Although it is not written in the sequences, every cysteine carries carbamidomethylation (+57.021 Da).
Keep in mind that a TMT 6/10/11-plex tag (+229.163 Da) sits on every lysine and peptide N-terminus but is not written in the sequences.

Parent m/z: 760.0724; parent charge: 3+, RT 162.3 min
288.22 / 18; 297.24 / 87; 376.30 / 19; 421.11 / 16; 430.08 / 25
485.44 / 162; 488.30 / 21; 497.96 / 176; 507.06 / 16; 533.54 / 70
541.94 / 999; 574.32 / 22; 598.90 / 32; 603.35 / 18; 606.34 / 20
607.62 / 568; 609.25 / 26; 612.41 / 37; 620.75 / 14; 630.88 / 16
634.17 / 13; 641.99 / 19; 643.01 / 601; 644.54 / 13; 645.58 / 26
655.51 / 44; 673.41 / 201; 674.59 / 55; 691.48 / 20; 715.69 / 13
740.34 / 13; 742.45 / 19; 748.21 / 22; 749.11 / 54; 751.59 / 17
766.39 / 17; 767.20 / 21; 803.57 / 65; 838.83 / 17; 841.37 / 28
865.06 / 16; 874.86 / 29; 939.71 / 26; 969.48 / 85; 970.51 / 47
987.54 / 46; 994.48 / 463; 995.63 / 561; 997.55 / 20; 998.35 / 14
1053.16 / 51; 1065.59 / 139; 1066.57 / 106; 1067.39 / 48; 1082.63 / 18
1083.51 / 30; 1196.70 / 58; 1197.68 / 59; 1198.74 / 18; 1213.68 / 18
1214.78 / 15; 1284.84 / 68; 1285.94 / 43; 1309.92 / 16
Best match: MVNVPAQLMAPMYDSLLR [99%]
Modifications: only the fixed ones | Elemental formula: C98[13C]4H169N24[15N]O27S3 | Theoretical neutral mass: 2277.1886 Da | Mass error: +3.0 ppm | Intensity explained: 80% | Bond coverage: 11 of 17 | Protein match: Uncharacterized protein (PAPYR_9221, A0ABQ8U8V7) | Order not shown by the fragments: M1-N3, P5-A6, M12-D14, L17-R18
Annotated peaks:
y4 488.30
y8 994.48
y8(2+) 497.96
y9 1065.59
y9(2+) 533.54
y14(2+) 803.57
b3 574.32
b4 673.41
b6 841.37
b7 969.48
b7(2+) 485.44
b8(2+) 541.94
b9(2+) 607.62
b10 1284.84
b10(2+) 643.01
b11(2+) 691.48
b15(2+) 939.71
b16(2+) 995.63
b4 13C 674.59
b7 13C 970.51
y9 13C 1066.57
b10 13C 1285.94

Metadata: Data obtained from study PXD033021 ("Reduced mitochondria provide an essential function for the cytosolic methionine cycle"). Sampled organism(s): Paratrimastix pyriformis. Peptides were produced with trypsin as the protease. Peptides were fragmented with CID and the spectra were recorded on Orbitrap Fusion. The fragment scans are low resolution (about ±0.5 m/z).